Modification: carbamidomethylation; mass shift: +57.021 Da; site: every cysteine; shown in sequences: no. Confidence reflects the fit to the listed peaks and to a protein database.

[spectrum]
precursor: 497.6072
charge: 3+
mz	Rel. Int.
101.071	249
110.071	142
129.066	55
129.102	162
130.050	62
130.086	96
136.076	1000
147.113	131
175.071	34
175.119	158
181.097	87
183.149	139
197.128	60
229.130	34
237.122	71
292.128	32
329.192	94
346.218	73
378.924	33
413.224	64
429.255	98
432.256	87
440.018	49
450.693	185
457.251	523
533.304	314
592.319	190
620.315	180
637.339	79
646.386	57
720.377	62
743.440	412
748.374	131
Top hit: RATQYQPLTASVR
Certainty: very strong
Mods: none
Calculated monoisotopic mass: 1489.8001 Da
Precursor error: -0.2 ppm
Explained intensity: 70%
Species: Rattus norvegicus
Stretches of unproven order: R1-T3, A10-V12
Peak assignments:
- 101.071: Imm-Q
- 136.076: Imm-Y
- 175.119: y1+
- 229.130: b4++
- 292.128: QY internal
- 329.192: b3+
- 429.255: a4+
- 432.256: y4+
- 457.251: b4+
- 533.304: y5+
- 592.319: a5+
- 620.315: b5+
- 646.386: y6+
- 720.377: a6+
- 743.440: y7+
- 748.374: b6+

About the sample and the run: The sample is from Rattus norvegicus. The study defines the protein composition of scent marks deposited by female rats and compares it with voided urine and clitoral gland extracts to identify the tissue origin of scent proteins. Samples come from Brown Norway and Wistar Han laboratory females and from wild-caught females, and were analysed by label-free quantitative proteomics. Experimental condition: method: nanoLC-MS/MS, data-dependent acquisition, label-free. The digest was prepared with trypsin.